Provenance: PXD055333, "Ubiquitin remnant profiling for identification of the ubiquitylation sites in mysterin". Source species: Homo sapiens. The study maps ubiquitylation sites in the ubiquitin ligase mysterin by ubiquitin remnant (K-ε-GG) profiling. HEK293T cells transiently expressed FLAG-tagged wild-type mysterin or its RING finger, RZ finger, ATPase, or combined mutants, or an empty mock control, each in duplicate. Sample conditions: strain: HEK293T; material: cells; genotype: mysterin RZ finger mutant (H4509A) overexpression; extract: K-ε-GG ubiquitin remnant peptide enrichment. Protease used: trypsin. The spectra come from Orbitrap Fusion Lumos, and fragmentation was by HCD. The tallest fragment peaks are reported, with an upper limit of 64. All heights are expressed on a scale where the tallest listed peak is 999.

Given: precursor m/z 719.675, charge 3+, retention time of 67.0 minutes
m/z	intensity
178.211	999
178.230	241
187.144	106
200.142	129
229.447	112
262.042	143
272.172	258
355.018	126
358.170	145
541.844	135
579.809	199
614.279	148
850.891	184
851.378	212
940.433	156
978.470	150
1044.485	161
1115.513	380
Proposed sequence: K(gg)DVFFYQADDEHYIPR
Estimated probability: 0.90
Runners-up: nothing close
Molecular formula: C99H137N25O30
Neutral mass: 2156.003 Da
Fragment matches: 272.17: y2; 1044.49: y8; 1115.51: y9; 850.89: y13(2+); 358.17: b2